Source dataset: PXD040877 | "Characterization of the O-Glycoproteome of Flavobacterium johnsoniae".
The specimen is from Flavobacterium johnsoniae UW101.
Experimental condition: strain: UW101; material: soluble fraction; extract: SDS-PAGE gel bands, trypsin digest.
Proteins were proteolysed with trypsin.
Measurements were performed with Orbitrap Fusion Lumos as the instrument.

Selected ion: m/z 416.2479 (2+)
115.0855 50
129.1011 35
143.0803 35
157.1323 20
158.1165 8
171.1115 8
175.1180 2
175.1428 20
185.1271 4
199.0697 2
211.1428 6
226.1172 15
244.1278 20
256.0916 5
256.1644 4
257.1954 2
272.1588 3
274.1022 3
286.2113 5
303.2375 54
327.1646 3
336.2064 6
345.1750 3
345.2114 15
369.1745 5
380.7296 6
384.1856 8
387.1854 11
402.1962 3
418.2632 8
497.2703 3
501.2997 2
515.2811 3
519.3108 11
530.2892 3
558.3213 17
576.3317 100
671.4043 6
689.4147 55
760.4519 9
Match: AALGTDKK[Dimethyl] (80%) or AALGTDK[Dimethyl]K (10%)
The fragments leave the site open.
Organism: Flavobacterium johnsoniae
Peak annotations, assuming the first: y5 = 576.3317 | y6 = 689.4147 | y2 = 303.2375 | a2 = 115.0855 | b2 = 143.0803 | y1 = 175.1428 | y1-18 = 157.1323 | int(DK) = 244.1278 | y5-18 = 558.3213 | y6^2 = 345.2114 | int(LGTD) = 387.1854 | y4 = 519.3108 | y7 = 760.4519 | int(LG) = 171.1115 | y1-17 = 158.1165 | y3 = 418.2632 | y6-18 = 671.4043 | y7^2 = 380.7296 | y6-18^2 = 336.2064 | y2-17 = 286.2113 | int(GTD-18) = 256.0916 | int(AL) = 185.1271 | b3 = 256.1644 | int(TDK-18) = 327.1646 | int(LGT) = 272.1588 | int(TDK) = 345.1750 | int(GTDK) = 402.1962 | int(GTD) = 274.1022 | y4-18 = 501.2997